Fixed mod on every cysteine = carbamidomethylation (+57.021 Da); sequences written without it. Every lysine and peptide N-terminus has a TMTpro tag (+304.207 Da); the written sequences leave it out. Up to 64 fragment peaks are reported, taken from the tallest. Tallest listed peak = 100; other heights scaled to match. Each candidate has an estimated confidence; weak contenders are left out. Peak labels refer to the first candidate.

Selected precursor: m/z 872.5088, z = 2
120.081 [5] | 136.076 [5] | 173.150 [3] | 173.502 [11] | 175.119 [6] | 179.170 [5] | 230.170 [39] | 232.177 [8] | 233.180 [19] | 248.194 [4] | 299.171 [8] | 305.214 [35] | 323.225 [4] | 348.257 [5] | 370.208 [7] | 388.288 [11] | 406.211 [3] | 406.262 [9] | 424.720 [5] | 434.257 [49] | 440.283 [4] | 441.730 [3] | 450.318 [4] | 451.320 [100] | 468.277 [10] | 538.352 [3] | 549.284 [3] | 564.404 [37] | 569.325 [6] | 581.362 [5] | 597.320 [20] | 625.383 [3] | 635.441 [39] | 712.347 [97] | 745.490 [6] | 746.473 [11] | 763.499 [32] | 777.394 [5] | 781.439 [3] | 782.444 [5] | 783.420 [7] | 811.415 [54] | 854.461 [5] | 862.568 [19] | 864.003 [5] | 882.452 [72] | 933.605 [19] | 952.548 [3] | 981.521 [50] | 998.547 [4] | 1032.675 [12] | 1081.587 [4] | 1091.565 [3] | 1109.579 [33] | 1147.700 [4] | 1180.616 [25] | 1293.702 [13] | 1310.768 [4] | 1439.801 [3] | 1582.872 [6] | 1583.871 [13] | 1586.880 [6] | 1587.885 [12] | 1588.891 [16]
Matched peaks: 451.320 y1 +K; 564.404 y2 +I; 635.441 y3 +A; 763.499 y4 +Q; 862.568 y5 +V; 933.605 y6 +A; 1032.675 y7 +V; 1147.700 y8 +D; 1310.768 y9 +Y; 434.257 b1 +E; 597.320 b2 +Y; 712.347 b3 +D; 811.415 b4 +V; 882.452 b5 +A; 981.521 b6 +V; 1109.579 b7 +Q; 1180.616 b8 +A; 1293.702 b9 +I; 745.490 y4-H2O; 746.473 y4-NH3; 1091.565 b7-H2O; 406.262 a1; 569.325 a2; 783.420 a4; 854.461 a5; 1081.587 a7; 864.003 precursor-NH3^2; 299.171 int. AVQ; 370.208 int. AVQA; 136.076 immonium Y; 305.214 whole tag
Top hit: EYDVAVQAIK
Confidence in the match: very high
Runners-up: none in contention
Molecular formula: C67[13C]14H132N14[15N]4O23
Error: -1.9 ppm
Intensity explained: 77%
Bonds covered: 9 of 9

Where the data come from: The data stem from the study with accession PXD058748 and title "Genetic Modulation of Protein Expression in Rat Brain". Taxon: Rattus norvegicus. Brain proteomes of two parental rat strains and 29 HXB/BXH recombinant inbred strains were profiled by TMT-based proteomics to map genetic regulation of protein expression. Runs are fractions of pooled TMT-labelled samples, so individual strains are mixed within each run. Recorded for this sample: material: whole brain. Proteolytic enzyme: trypsin. Setup: Orbitrap Fusion, HCD.